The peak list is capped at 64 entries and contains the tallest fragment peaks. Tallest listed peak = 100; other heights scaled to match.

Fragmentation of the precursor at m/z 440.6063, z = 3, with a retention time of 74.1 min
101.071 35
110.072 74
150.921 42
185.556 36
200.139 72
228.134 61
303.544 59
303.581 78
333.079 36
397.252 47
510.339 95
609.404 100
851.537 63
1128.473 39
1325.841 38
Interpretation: INLQELVLHLK - 99%
Mods: none | Molecular formula: C61H106N16O16 | Protein match: AarF domain-containing protein kinase 1 (ADCK1, Q08D96) | Organism: Bos taurus | Measured neutral mass: 1318.797 Da
Ions assigned:
609.404 y5
510.339 y4
110.072 immonium H
200.139 a2
851.537 y7
228.134 b2
397.252 y3
101.071 immonium Q

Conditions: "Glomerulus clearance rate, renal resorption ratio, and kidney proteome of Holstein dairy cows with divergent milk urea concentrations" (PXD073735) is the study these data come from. The sample analysed here came from Bos taurus. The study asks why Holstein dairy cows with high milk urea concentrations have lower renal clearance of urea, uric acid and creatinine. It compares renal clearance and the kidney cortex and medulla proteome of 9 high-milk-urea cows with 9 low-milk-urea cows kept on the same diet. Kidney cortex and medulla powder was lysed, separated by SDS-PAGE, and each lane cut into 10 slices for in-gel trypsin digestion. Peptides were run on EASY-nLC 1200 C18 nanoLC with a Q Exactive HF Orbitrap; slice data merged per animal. Sample conditions: strain: German Holstein; material: kidney cortex and medulla; medium: total mixed ration, 15% crude protein. The proteins were cleaved with trypsin. The spectra were recorded on Q Exactive HF.